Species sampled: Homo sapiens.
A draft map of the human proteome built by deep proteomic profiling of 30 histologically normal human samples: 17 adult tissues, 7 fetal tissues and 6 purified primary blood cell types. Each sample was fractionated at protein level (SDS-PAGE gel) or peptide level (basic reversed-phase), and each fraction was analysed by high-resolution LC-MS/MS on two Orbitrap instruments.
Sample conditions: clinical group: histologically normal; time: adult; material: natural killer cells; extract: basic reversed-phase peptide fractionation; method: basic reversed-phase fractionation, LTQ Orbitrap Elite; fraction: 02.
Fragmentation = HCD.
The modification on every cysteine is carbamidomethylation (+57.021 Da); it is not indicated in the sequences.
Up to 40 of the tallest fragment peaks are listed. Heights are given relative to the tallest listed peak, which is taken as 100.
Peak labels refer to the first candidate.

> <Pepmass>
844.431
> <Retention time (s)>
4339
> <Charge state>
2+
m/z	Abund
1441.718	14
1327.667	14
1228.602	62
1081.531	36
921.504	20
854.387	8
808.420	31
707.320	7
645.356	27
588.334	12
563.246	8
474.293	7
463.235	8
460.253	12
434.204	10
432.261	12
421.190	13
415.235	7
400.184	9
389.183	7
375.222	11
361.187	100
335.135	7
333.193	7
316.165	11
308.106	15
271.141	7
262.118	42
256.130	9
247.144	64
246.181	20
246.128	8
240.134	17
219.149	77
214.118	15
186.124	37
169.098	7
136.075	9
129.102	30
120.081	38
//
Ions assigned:
246.18	y2 +KV
375.22	y3 +E
474.29	y4 +V
588.33	y5 +N
645.36	y6 +G
808.42	y7 +Y
921.50	y8 +L
1081.53	y9 +C
1228.60	y10 +F
1327.67	y11 +V
1441.72	y12 +N
247.14	b2 +VF
361.19	b3 +N
460.25	b4 +V
219.15	a2
333.19	a3
432.26	a4
186.12	internal NV-CO
214.12	internal NV
262.12	internal FN
271.14	internal GNV
308.11	internal FC
335.14	internal YGN
400.18	internal GNVE
421.19	internal FCL
434.20	internal YGNV
120.08	F immonium
136.08	Y immonium
Likeliest peptide: VFNVFCLYGNVEKV, 0.99
Bonds covered: 11 of 13; Protein match: Heterogeneous nuclear ribonucleoprotein L (HNRNPL, P14866); Protein positions: 399-412; Species: Homo sapiens; Measured neutral mass: 1686.847 Da; Order not fixed by the main ion series: V1-F2, K13-V14